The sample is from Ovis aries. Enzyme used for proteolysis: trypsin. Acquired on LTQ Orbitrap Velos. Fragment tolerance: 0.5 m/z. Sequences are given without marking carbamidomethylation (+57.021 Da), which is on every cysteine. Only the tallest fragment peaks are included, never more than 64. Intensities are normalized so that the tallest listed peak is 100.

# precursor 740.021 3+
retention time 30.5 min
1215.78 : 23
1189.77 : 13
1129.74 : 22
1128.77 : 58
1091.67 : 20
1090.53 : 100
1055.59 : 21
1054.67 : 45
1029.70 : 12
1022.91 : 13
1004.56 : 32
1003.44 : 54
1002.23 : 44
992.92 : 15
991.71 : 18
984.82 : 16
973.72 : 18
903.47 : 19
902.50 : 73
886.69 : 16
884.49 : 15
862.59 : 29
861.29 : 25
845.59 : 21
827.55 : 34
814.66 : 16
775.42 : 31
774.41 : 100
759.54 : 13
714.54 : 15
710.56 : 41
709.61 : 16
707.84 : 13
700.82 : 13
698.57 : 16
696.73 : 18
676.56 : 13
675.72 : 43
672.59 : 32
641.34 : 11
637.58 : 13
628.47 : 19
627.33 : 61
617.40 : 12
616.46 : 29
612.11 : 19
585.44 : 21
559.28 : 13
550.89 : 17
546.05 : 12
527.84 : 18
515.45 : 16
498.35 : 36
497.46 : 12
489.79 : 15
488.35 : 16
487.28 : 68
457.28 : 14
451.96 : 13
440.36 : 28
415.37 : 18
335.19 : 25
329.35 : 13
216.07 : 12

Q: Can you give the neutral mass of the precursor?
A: The expression (m/z − 1.00728) × 3 evaluates to 2217.041 Da.

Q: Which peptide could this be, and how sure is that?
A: SKIQKLESDVSTQM(ox)EYCR (99%)

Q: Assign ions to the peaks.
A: 329.35 [b3]; 335.19 [y2]; 440.36 [b4-NH3]; 451.96 [y6 2+]; 457.28 [b4]; 498.35 [y3]; 515.45 [b9 2+]; 546.05 [y8 2+]; 585.44 [b5]; 627.33 [y4]; 628.47 [y4 M+1]; 696.73 [y11 2+]; 698.57 [b6]; 774.41 [y5]; 775.42 [y5 M+1]; 827.55 [b7]; 861.29 [b15 2+]; 884.49 [y6-H2O]; 902.50 [y6]; 903.47 [y6 M+1]; 1002.23 [y16 2+]; 1003.44 [y7]; 1004.56 [y7 M+1]; 1022.91 [b17 2+]; 1029.70 [b9]; 1090.53 [y8]; 1091.67 [y8 M+1]; 1128.77 [b10]; 1129.74 [b10 M+1]; 1215.78 [b11]

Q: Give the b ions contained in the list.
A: b3, b4, b5, b6, b7, b9, b10, b11, b15 and b17.